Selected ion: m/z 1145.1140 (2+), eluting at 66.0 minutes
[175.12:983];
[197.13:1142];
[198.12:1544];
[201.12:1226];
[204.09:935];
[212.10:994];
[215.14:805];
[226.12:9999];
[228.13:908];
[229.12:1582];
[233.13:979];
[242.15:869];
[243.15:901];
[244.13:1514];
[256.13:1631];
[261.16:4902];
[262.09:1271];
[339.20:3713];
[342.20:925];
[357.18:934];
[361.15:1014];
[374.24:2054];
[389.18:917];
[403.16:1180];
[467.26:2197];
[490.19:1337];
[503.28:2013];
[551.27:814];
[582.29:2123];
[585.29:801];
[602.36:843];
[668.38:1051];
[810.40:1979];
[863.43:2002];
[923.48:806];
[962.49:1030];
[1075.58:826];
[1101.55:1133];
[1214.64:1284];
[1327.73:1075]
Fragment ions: {"y2-18": 243.15, "y2-17": 244.13, "y2": 261.16, "int(PQL)": 339.20, "int(LDI)": 342.20, "int(LQD)": 357.18, "int(VSC(+71.04))": 361.15, "y3": 374.24, "int(YPQ)": 389.18, "int(C(+71.04)VE)": 403.16, "int(PQLQ)": 467.26, "int(SC(+71.04)VE)": 490.19, "y4": 503.28, "int(PQLQD)": 582.29, "y5": 602.36, "y7": 863.43, "y8": 962.49, "y9": 1075.58, "b9": 1101.55, "b10": 1214.64, "b11": 1327.73}
Likeliest peptide: KYPQLQDLDILVSC(+71.04)VEINK
Est. probability: 40%
Competing matches: another sequence or form (60%)

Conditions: The peptides come from proteins digested with trypsin. Fragmented by HCD.